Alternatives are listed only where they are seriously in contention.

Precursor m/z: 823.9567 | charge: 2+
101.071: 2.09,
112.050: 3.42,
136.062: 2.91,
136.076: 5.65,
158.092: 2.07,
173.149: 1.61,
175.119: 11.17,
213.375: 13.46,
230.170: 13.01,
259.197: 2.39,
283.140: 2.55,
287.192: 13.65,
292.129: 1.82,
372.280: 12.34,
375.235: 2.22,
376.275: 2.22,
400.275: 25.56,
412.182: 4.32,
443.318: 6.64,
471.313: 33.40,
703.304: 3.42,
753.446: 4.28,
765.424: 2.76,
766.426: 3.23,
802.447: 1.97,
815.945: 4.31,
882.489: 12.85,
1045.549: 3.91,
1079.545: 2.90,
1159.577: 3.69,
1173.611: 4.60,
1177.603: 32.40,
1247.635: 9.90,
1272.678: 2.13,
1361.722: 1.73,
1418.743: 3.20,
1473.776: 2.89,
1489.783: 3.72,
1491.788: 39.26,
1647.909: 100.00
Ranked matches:
* [TMT6plex]-GLAPGQEYQVTVR | secure, 99%
Calculated mass: 1645.8991 Da | Share of listed intensity explained: 46% | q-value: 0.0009 | Order not shown by the fragments: G5-Q6, T11-V12
Fragment annotation: immonium Q 101.071 | immonium Y 136.076 | y1-NH3 158.092 | y1 175.119 | tag ion 230.170 | a1 259.197 | PGQ internal 283.140 | b1 287.192 | a2 372.280 | y3 375.235 | b2 400.275 | PGQE internal 412.182 | a3 443.318 | b3 471.313 | PGQEYQ internal 703.304 | b6 753.446 | y6 765.424 | b7 882.489 | b8 1045.549 | y9 1079.545 | y10-NH3 1159.577 | b9 1173.611 | y11 1247.635 | b10 1272.678

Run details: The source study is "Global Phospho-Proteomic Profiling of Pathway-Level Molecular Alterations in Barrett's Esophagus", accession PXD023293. Source organism: Homo sapiens. Sample details: material: esophageal biopsy; multiplexed: Barrett's esophagus, paired adjacent normal and non-Barrett's control biopsies. Proteins were digested with trypsin. Measurements were performed with Q Exactive HF-X as the instrument. Fragment peaks have been charge-reduced to 1+ wherever their charge could be determined.